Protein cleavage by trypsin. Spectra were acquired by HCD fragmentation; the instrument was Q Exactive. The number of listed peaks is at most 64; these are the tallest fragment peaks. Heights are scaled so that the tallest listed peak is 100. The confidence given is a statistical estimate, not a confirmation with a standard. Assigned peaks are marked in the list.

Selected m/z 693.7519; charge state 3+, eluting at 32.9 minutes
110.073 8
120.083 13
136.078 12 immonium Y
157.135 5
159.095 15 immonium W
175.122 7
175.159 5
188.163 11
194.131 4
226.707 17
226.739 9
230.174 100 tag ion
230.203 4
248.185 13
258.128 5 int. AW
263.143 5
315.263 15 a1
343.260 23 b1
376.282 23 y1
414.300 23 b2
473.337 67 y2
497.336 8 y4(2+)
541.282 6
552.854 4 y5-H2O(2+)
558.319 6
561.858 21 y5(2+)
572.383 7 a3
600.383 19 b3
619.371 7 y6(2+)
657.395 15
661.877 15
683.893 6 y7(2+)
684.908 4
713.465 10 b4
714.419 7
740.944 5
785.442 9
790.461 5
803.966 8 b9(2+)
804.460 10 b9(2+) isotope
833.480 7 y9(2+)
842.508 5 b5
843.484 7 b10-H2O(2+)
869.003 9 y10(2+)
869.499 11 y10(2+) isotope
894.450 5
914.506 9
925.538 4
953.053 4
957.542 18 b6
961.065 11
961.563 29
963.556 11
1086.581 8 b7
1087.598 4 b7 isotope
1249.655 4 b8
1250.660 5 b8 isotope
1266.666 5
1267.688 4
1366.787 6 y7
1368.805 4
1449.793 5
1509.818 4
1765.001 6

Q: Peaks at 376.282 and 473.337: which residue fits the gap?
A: The match is proline (P): gap 97.055, residue mass 97.053.

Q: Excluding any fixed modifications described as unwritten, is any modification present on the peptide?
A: Yes. Present: a TMT 6/10/11-plex tag on the N-terminus, a TMT 6/10/11-plex tag on K9 and a TMT 6/10/11-plex tag on K11.

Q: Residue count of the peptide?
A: The peptide is 11 residues long.

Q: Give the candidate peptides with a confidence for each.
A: {"(tmt)-LAWIEDEYK(tmt)PK(tmt)": 0.99}